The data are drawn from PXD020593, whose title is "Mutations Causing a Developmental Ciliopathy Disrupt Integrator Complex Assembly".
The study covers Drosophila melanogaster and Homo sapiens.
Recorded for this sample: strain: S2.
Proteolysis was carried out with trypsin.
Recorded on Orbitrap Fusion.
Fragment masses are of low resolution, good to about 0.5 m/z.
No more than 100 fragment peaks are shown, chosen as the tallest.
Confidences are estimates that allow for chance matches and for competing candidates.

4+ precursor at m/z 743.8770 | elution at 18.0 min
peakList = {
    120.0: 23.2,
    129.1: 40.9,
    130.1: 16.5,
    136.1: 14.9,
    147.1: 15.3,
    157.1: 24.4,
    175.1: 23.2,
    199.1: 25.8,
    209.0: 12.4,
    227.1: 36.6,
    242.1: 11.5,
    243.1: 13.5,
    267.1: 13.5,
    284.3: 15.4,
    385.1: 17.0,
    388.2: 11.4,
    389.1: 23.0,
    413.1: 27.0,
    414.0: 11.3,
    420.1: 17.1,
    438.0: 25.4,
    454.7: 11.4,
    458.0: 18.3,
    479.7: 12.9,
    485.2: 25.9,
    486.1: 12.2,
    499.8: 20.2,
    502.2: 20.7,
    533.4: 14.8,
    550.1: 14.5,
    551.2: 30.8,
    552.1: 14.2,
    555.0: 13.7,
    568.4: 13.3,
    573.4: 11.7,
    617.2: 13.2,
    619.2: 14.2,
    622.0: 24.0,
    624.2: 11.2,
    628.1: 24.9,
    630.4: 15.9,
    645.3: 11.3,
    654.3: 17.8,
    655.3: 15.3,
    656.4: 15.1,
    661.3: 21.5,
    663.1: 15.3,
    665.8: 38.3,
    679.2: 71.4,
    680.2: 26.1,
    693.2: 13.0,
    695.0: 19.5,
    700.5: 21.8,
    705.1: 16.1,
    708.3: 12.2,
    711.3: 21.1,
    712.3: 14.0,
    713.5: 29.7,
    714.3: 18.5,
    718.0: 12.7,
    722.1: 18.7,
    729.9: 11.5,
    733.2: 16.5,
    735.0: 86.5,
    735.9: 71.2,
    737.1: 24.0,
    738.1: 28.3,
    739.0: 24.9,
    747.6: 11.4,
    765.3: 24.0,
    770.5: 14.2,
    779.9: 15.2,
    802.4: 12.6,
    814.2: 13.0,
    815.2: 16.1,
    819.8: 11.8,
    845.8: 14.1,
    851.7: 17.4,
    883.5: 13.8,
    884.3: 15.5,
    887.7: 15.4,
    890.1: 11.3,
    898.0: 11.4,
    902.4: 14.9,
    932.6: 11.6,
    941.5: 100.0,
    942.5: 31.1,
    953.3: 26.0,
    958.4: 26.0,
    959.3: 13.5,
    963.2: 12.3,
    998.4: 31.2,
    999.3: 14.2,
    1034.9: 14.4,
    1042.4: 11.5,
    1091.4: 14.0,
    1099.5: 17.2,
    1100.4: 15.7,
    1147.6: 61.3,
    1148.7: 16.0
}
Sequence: HAGATLQPEGEPEAEKVETPSTGPAVIEK, secure
Chemical formula: C128H206N34O47
Bond coverage: 11 of 28
Stretches of unproven order: H1-A2, G3-T5, P8-E11, P12-A14, E15-E18, P20-T22, G23-V26, I27-E28
Peak annotations: 941.5: y18(2+), 679.2: b7, 1147.6: y22(2+), 129.1: y1-H2O, 998.4: y10, 551.2: b6, 713.5: y7, 680.2: b7+i, 438.0: b5, 389.1: y3, 695.0: b14(2+), 1099.5: y11, 420.1: b5-H2O, 147.1: y1, 552.1: b6+i, 999.3: y10+i, 1091.4: b11, 814.2: y8 or b16-H2O(2+), 209.0: b2